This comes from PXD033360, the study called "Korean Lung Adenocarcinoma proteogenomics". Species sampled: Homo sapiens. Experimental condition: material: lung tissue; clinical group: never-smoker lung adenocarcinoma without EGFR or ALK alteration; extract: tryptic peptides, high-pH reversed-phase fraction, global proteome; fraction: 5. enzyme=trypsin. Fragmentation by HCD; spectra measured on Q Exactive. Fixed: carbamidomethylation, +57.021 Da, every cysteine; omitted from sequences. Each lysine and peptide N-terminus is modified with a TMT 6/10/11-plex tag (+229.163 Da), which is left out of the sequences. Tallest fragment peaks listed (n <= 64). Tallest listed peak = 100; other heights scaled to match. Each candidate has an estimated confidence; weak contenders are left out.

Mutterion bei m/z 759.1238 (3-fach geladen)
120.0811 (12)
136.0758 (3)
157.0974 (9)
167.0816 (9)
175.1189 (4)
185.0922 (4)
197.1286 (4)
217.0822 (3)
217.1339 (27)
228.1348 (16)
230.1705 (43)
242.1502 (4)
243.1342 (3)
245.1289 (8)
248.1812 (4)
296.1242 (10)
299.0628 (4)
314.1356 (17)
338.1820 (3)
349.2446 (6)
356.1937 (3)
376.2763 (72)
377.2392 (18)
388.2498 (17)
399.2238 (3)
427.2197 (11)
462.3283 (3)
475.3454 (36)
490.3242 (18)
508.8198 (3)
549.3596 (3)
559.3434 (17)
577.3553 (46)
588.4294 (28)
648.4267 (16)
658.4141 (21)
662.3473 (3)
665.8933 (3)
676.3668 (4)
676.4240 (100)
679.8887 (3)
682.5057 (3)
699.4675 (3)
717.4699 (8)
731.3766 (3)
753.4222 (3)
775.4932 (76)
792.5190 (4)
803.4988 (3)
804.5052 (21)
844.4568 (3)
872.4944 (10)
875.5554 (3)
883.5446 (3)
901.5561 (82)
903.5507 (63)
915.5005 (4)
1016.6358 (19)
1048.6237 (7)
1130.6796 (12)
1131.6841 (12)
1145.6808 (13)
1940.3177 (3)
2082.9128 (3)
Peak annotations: b(4) 676.4240 | y(6) 901.5561 | b(5) 775.4932 | y(1) 376.2763 | b(6) 903.5507 | b(3) 577.3553 | tag ion 230.1705 | y(2) 475.3454 | y(3) 588.4294 | internal PF-CO 217.1339 | b(4)-H2O 658.4141 | y(5) 804.5052 | b(7) 1016.6358 | b(1) 377.2392 | b(2) 490.3242 | b(3)-H2O 559.3434 | internal PSE 314.1356 | internal VQ 228.1348 | a(4) 648.4267 | y(8) 1145.6808 | b(8)+i 1131.6841 | imm. F 120.0811 | b(8) 1130.6796 | internal PSEL 427.2197 | internal PSE-H2O 296.1242 | internal PS-H2O 167.0816 | internal PS-CO 157.0974 | y(4) 717.4699 | internal PF 245.1289 | y(7) 1048.6237 | a(1) 349.2446 | internal QL 242.1502 | internal PS 185.0922 | a(2) 462.3283 | internal QLN 356.1937 | y(6)-H2O 883.5446 | y(4)-H2O 699.4675 | a(3) 549.3596 | a(6) 875.5554 | internal SE 217.0822 | internal EL 243.1342
Call: FLSVVQLNPFPSELVK
Confidence in the match: almost certain
Chemical formula: C103[13C]8H177N21[15N]2O27 | Calculated monoisotopic mass: 2274.3393 Da | Precursor error: +4.5 ppm | Intensity explained: 90% | Bond coverage: 15 of 15 | From protein: Prominin-2 (PROM2, Q8N271) | Precursor neutral mass: 2274.350 Da | Order taken from the database: none